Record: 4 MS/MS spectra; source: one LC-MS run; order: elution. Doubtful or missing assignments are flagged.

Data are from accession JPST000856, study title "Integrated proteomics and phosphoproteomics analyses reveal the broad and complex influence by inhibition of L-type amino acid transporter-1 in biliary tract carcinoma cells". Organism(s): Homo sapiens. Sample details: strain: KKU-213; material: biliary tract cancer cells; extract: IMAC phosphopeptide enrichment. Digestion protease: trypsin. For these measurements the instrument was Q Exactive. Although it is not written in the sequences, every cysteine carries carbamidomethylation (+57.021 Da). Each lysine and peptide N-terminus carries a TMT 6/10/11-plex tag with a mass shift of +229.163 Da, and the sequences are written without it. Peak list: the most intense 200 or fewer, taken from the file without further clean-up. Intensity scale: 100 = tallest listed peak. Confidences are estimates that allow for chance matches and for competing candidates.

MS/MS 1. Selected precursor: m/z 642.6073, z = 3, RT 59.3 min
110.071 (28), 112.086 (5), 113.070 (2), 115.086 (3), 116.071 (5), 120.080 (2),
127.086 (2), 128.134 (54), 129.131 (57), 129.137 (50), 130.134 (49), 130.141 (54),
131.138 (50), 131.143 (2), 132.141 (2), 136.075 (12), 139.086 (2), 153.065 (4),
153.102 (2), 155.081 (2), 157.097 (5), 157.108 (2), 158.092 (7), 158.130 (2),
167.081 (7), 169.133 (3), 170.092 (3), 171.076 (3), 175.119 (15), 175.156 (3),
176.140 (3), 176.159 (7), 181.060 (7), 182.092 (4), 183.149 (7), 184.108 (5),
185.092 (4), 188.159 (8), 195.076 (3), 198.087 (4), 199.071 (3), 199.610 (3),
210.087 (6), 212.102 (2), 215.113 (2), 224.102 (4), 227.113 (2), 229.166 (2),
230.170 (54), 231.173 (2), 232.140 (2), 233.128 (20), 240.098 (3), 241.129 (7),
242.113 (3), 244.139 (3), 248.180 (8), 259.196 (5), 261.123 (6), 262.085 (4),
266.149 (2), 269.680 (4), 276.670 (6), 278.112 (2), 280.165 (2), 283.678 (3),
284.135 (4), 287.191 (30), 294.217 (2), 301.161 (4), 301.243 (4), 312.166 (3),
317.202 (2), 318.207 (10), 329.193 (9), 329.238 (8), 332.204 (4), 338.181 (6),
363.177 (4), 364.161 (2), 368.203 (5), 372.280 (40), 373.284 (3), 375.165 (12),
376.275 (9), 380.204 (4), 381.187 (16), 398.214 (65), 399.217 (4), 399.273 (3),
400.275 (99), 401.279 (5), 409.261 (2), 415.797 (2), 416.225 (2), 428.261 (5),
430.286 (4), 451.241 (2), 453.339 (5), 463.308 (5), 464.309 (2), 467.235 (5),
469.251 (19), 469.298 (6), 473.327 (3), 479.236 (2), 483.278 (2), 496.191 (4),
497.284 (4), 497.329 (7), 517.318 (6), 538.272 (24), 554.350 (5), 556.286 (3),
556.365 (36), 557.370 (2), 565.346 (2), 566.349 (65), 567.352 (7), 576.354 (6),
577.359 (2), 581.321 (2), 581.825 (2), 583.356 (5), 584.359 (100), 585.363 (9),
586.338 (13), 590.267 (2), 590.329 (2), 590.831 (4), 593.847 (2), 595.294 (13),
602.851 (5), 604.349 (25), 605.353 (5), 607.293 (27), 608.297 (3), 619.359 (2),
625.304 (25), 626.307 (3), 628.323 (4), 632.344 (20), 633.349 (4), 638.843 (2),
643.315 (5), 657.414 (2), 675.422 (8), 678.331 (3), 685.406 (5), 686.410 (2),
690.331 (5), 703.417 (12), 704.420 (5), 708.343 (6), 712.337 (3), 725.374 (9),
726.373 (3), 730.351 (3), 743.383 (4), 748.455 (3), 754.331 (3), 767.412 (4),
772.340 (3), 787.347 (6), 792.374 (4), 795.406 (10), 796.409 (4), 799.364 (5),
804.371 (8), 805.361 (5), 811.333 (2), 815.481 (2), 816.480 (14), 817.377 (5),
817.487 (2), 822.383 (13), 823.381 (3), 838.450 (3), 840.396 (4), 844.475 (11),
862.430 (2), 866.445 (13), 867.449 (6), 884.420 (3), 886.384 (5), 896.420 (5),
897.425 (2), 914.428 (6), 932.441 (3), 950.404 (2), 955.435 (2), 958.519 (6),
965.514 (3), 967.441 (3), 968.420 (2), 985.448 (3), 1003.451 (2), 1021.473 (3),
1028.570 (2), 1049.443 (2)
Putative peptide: GLPSPYNM[+15.9949]S[+79.9663]SAPGS[+79.9663]R
Confidence in the match: low
Other possibilities: GLPSPYNM[+15.9949]SS[+79.9663]APGS[+79.9663]R - low
The site of the modification is ambiguous.
Assigned peaks for the leading candidate:
Imm-R-NH3	112.09
int(PG-CO)	127.09
reporter	128.13
reporter	129.13
reporter	129.14
reporter	130.13
reporter	130.14
reporter	131.14
reporter	131.14
reporter+i	132.14
Imm-Y	136.08
int(PG)	155.08
int(PS-CO)	157.10
y1-H2O	157.11
y1-NH3	158.09
int(PS-H2O)	167.08
y1	175.12
int(PS)	185.09
y4-H3PO4^2	199.61
whole tag	230.17
whole tag+i	231.17
int(PY-CO)	233.13
y2-H3PO4	244.14
a1	259.20
int(PY)	261.12
int(NM[+15.9949])	262.09
int(YN)	278.11
b1	287.19
y3-H3PO4	301.16
a2	372.28
a2+i	373.28
int(PYN)	375.17
y4-H3PO4	398.21
y4-H3PO4+i	399.22
b2	400.28
b2+i	401.28
y5-H3PO4	469.25
y4	496.19
b3	497.33
y6-H3PO4	556.29
a4	556.37
a4+i	557.37
b4-H2O	566.35
b4-H2O+i	567.35
b4	584.36
b4+i	585.36
a6	816.48
a6+i	817.49
b6	844.48
b7	958.52

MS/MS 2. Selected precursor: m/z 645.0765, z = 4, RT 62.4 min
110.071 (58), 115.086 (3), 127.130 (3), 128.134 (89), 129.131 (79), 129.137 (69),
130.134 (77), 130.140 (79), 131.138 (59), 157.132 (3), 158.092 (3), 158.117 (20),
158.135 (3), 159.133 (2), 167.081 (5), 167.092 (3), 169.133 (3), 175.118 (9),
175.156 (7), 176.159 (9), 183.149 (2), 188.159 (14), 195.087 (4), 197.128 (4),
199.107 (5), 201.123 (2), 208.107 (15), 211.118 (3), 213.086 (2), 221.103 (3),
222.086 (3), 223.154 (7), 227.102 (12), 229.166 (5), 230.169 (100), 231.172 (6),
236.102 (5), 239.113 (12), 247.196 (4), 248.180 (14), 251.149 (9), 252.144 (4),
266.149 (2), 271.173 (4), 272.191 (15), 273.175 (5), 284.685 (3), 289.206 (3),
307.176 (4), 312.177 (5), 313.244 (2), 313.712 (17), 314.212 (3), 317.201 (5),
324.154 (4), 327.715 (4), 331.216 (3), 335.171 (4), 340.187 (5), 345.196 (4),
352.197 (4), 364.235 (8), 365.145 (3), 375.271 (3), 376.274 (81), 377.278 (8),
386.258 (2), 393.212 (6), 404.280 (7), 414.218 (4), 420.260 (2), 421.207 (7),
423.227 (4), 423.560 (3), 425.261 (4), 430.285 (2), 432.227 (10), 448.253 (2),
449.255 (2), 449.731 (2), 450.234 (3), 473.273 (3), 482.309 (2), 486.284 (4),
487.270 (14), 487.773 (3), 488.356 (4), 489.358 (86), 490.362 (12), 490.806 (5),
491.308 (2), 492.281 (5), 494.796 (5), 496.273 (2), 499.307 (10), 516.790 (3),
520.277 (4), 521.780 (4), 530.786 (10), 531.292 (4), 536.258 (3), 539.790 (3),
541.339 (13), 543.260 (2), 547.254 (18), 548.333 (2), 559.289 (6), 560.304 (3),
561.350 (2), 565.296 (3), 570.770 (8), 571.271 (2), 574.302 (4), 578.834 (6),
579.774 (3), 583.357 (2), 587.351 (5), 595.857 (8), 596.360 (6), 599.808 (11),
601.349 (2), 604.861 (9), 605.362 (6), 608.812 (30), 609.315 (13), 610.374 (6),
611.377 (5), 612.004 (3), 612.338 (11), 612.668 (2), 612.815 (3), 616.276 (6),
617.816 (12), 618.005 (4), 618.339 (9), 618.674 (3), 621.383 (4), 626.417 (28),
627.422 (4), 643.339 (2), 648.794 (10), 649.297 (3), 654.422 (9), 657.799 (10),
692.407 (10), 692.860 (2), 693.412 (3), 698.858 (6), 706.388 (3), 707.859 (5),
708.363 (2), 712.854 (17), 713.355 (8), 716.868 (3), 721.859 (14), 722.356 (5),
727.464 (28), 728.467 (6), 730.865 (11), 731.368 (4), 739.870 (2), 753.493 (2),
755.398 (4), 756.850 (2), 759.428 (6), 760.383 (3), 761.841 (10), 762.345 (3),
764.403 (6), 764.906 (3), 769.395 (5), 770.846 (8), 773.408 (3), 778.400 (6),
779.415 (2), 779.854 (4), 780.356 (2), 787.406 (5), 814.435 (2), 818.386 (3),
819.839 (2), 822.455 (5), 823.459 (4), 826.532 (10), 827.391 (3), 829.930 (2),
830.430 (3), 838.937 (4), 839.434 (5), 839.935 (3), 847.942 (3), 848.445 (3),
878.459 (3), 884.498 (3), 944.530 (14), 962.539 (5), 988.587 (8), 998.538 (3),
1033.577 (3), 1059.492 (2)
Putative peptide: SDDS[+79.9663]KSSS[+79.9663]PELVTHLK
Confidence in the match: medium
Other possibilities: SDDS[+79.9663]KSS[+79.9663]SPELVTHLK - very low; SDDS[+79.9663]KS[+79.9663]SSPELVTHLK - very low; SDDSKS[+79.9663]SS[+79.9663]PELVTHLK - very low
The site of the modification is ambiguous.
Assigned peaks for the leading candidate:
Imm-H	110.07
reporter	127.13
reporter	128.13
reporter	129.13
reporter	129.14
reporter	130.13
reporter	130.14
reporter	131.14
whole tag	230.17
whole tag+i	231.17
a1	289.21
y3^2	313.71
y3^2+i	314.21
b1	317.20
int(PEL)	340.19
int(THL)	352.20
y4^2	364.24
y1	376.27
y1+i	377.28
b2-H2O	414.22
b2	432.23
b5-H3PO4^2	487.27
b5-H3PO4^2+i	487.77
y2	489.36
y2+i	490.36
b6-H3PO4^2	530.79
b6-H3PO4^2+i	531.29
b5^2	536.26
b3	547.25
b6-H2O^2	570.77
b6-H2O^2+i	571.27
b7-H3PO4^2	574.30
b6^2	579.77
y8^2	583.36
b4-H3PO4	616.28
y3	626.42
y3+i	627.42
b8-H3PO4^2	657.80
y4	727.46
y4+i	728.47
b10-H3PO4^2	770.85
b10^2	819.84
y5	826.53
b11-H3PO4^2	827.39

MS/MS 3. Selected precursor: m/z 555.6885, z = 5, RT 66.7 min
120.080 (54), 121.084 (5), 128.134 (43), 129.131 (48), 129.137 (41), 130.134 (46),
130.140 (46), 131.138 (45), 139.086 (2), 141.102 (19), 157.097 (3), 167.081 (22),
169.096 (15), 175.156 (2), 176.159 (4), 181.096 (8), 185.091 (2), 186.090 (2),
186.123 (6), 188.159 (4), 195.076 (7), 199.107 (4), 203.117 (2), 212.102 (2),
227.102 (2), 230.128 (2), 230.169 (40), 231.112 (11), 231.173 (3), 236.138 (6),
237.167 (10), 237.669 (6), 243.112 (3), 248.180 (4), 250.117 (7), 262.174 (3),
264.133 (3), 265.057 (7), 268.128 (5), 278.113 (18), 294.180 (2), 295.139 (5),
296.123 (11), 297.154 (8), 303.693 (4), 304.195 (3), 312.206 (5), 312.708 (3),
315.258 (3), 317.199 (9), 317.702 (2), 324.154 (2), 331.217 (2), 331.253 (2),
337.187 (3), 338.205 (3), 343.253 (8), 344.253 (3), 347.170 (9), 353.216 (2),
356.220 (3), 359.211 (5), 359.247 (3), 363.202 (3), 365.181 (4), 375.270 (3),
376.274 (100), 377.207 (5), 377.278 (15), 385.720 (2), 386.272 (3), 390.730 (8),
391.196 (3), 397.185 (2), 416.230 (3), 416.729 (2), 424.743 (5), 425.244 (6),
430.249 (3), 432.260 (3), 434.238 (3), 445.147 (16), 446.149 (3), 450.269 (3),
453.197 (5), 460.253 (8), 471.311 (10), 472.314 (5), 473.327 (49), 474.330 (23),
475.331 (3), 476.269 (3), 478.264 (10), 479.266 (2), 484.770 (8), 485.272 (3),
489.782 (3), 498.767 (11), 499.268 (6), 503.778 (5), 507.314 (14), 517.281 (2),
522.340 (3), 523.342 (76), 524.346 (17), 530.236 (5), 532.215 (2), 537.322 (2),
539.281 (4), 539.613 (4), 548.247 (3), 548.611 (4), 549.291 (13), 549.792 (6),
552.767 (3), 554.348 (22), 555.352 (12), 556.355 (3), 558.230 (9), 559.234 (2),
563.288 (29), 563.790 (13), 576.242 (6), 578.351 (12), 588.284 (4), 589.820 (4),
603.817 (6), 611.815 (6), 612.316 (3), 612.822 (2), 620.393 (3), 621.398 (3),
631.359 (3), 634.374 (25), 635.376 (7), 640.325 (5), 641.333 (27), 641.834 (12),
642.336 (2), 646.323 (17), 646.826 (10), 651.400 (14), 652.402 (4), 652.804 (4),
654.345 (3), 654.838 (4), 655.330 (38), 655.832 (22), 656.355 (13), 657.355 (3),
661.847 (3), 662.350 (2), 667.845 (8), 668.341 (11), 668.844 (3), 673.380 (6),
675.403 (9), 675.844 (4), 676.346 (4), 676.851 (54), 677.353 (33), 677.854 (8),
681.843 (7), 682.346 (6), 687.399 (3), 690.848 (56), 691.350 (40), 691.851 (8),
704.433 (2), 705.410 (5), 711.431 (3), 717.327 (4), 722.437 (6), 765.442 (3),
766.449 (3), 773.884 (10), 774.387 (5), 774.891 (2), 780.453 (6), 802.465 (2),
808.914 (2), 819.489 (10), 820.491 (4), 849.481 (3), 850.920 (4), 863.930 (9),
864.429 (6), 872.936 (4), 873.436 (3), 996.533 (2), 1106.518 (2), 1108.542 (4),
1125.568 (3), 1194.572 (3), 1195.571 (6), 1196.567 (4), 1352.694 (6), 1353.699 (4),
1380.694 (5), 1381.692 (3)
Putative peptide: EASRPPEEPSAPS[+79.9663]PTLPAQFK
Confidence in the match: fairly high
Molecular formula: C115[13C]8H195N28[15N]2O40P; Calculated monoisotopic mass: 2773.4094 Da
Assigned peaks:
Imm-F	120.08
Imm-F+i	121.08
reporter	128.13
reporter	129.13
reporter	129.14
reporter	130.13
reporter	130.14
reporter	131.14
int(AP-CO)	141.10
int(PS-CO)	157.10
int(PS-H2O)	167.08
int(AP)	169.10
int(PT-H2O)	181.10
int(PS)	185.09
int(PT)	199.11
int(PE)	227.10
whole tag	230.17
whole tag+i	231.17
y2^2	262.17
int(PS[+79.9663])	265.06
int(PAQ)	297.15
int(PPE)	324.15
a1	331.22
int(AQF)	347.17
b1	359.21
y1-NH3	359.25
y1	376.27
b5-NH3^2	377.21
y1+i	377.28
b5^2	385.72
b6-H2O^2	425.24
b2	430.25
int(PPEE)	453.20
b7^2	498.77
b7^2+i	499.27
b3	517.28
y2	523.34
y2+i	524.35
b8^2	563.29
b8^2+i	563.79
int(PS[+79.9663]PTL)	576.24
b9^2	611.82
b9^2+i	612.32
b9^2+2i	612.82
y3-NH3	634.37
y3-NH3+i	635.38
b10-H2O^2	646.32
b10-H2O^2+i	646.83
y3	651.40
y3+i	652.40
b10^2	655.33
b10^2+i	655.83
b4-NH3	656.36
b4-NH3+i	657.36
b4	673.38
b11-H2O^2	681.84
b11-H2O^2+i	682.35
b11^2	690.85
b11^2+i	691.35
b11^2+2i	691.85
y4-NH3	705.41
y4	722.44
b13-H3PO4^2	773.88
b13-H3PO4^2+i	774.39
b13-H3PO4^2+2i	774.89
y5-NH3	802.47
y5	819.49
y5+i	820.49
b6-H2O	849.48
b15-H3PO4^2	872.94
b15-H3PO4^2+i	873.44
b7	996.53
b8-NH3	1108.54
b8	1125.57
a11	1352.69
a11+i	1353.70
b11	1380.69
b11+i	1381.69

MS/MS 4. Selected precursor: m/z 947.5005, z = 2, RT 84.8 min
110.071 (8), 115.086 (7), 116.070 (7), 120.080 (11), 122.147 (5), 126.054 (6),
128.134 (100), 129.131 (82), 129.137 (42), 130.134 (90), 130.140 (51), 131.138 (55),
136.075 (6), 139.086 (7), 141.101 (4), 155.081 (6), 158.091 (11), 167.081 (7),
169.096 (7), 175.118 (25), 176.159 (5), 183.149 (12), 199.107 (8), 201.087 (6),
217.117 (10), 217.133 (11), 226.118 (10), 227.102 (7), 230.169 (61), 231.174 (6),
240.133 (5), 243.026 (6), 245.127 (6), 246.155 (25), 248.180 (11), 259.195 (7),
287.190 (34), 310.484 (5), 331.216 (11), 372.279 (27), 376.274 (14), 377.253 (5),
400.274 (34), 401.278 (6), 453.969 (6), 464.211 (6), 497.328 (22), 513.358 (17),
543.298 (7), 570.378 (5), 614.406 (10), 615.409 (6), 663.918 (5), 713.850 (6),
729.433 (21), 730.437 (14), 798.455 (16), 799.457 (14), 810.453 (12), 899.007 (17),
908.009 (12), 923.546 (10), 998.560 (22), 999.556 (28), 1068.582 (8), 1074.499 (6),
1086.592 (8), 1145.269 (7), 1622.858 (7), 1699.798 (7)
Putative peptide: GLLTDS[+79.9663]PAATVLAEAR
Confidence in the match: high
Molecular formula: C76[13C]4H138N20[15N]O29P; Calculated monoisotopic mass: 1892.9811 Da
Assigned peaks:
reporter	128.13
reporter	129.13
reporter	129.14
reporter	130.13
reporter	130.14
reporter	131.14
y1-NH3	158.09
y1	175.12
whole tag	230.17
whole tag+i	231.17
int(PAA)	240.13
y2	246.16
a1	259.20
b1	287.19
a2	372.28
b2	400.27
b2+i	401.28
b3	513.36
b4	614.41
b4+i	615.41
b5	729.43
b5+i	730.44
b6-H3PO4	798.46
b6-H3PO4+i	799.46
y10	998.56